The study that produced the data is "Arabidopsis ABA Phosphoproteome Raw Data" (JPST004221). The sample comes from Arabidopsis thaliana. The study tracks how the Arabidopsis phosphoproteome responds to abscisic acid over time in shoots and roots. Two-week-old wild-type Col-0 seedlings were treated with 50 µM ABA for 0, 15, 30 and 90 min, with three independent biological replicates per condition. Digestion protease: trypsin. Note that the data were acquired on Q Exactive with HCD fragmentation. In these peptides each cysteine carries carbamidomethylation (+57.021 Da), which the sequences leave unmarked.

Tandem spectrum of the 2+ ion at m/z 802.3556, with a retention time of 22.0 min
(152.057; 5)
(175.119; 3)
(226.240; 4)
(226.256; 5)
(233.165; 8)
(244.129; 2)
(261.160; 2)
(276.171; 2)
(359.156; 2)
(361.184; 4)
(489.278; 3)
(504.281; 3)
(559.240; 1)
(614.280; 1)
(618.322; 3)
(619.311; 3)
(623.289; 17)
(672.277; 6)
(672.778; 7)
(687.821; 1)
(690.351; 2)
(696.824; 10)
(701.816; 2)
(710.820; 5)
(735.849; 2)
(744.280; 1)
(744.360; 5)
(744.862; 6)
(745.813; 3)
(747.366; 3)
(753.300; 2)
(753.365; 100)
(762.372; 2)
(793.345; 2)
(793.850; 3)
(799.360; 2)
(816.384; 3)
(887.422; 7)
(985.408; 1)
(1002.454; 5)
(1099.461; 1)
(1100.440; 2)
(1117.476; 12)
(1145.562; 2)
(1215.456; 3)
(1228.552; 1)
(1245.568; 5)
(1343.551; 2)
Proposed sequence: IFKDDAS[+79.9663]EEKGER, confident
Chemical formula: C64H103N18O28P; Calculated monoisotopic mass: 1602.6927 Da; Mass error: +2.5 ppm; Matched intensity: 84%; Bonds covered: 11 of 12; Source protein: T-complex protein 1 subunit beta (CCT2, Q940P8); Precursor neutral mass: 1602.697 Da
Peak identities: 175.119 y1 | 233.165 a2 | 244.129 internal KD | 261.160 b2 | 276.171 internal FK | 359.156 internal KDD | 361.184 y3 | 489.278 y4 | 504.281 b4 | 559.240 y10-H3PO4++ | 618.322 y5 | 619.311 b5 | 623.289 y11-H3PO4++ | 672.277 y11++ | 672.778 y11++ M+1 | 690.351 b6 | 696.824 y12-H3PO4++ | 745.813 y12++ | 747.366 y6 | 753.365 precursor-H3PO4++ | 793.345 precursor-H2O++ | 793.850 precursor-NH3++ | 816.384 y7-H3PO4 | 887.422 y8-H3PO4 | 985.408 y8 | 1002.454 y9-H3PO4 | 1100.440 y9 | 1117.476 y10-H3PO4 | 1145.562 b10-H3PO4 | 1215.456 y10 | 1245.568 y11-H3PO4 | 1343.551 y11